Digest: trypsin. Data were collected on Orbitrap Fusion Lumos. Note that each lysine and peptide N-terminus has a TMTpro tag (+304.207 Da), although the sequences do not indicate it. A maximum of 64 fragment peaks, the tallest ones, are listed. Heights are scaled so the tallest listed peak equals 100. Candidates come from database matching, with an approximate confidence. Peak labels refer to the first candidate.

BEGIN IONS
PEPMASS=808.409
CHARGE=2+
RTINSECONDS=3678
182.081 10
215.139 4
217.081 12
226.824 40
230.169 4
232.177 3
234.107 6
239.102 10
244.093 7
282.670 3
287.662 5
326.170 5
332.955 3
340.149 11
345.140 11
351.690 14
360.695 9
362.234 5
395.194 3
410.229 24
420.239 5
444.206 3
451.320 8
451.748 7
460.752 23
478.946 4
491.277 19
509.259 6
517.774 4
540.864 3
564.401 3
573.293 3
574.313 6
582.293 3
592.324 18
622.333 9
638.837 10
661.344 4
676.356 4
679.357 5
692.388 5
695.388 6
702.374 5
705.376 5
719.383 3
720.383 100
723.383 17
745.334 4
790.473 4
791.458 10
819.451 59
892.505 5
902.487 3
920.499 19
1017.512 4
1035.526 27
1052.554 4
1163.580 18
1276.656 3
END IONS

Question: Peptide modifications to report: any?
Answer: None to report.

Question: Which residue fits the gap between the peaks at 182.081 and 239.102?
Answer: Measured gap 57.021 versus residue mass 57.021: a match to glycine (G).

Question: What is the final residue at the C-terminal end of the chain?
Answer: Y = tyrosine.

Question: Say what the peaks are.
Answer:
mz,ion
720.383,b4+
819.451,b5+
1035.526,b7+
920.499,b6+
491.277,b2+
592.324,b3+
1163.580,b8+
217.081,internal-TD
340.149,y3+
345.140,internal-TDQ
791.458,a5+
239.102,y2+
182.081,y1+
244.093,internal-DQ
574.313,b3-H2O+
362.234,b1+
702.374,b4-H2O+
892.505,a6+
692.388,a4+
1017.512,b7-H2O+
215.139,internal-LT
902.487,b6-H2O+
1276.656,b9+
444.206,internal-QVTD

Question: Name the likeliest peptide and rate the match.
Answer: GETQVTDQLTGY
P(correct): 99%

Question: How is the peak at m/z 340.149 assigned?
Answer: It is y3+ at m/z 340.149: the last 3 residues (TGY), charge 1+.

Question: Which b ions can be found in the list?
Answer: b1, b2, b3, b4, b5, b6, b7, b8 and b9.

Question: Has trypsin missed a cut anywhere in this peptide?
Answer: None present.

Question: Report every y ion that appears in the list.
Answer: y1, y2 and y3.